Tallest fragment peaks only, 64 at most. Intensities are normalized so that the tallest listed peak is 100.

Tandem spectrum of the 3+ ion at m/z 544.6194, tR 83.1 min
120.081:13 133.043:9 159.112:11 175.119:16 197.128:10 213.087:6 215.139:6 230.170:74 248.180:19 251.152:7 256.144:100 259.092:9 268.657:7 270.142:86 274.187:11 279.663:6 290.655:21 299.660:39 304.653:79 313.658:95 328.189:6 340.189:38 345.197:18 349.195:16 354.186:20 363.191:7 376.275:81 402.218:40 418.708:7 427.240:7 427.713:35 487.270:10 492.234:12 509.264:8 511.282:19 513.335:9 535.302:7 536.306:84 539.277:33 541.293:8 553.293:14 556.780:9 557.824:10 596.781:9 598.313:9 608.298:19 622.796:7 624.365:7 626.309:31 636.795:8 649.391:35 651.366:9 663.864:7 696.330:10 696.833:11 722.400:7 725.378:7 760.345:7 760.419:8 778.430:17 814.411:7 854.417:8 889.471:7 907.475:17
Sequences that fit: {"(+229.16)-DGHSVEELC(+57.02)K(+229.16)": "near certain, 99%"}
Molecular formula: C63[13C]8H116N16[15N]2O23S
Precursor error: -1.6 ppm
Backbone bonds with an ion: 9 of 9
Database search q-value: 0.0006
Protein match: Transketolase (TKT, P29401)
Taxon: Homo sapiens
Precursor neutral mass: 1630.836 Da
Cleavage: one end was not made by the enzyme
Order not fixed by the main ion series: none
Annotation: 313.658 (b(4) 2+), 270.142 (b(3) 2+), 536.306 (y(2)), 376.275 (y(1)), 304.653 (b(4)-H2O 2+), 230.170 (tag ion), 402.218 (b(2)), 427.713 (b(6) 2+), 649.391 (y(3)), 539.277 (b(3)), 626.309 (b(4)), 354.186 (b(5)-H2O 2+), 608.298 (b(4)-H2O), 511.282 (a(3)), 345.197 (b(1)), 907.475 (y(5)), 778.430 (y(4)), 492.234 (b(7) 2+), 133.043 (Imm-C(cam)), 259.092 (int(EE)), 598.313 (a(4)), 760.419 (y(4)-H2O), 854.417 (b(6)), 889.471 (y(5)-H2O), 268.657 (y(2) 2+), 363.191 (b(5) 2+), 725.378 (b(5)), 418.708 (b(6)-H2O 2+)

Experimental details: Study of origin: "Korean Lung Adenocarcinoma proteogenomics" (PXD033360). The sample originates from Homo sapiens. The sample: material: lung tissue; clinical group: never-smoker lung adenocarcinoma without EGFR or ALK alteration; extract: tryptic peptides, high-pH reversed-phase fraction, global proteome; fraction: 12. Protein cleavage by trypsin. Acquired on Q Exactive with HCD.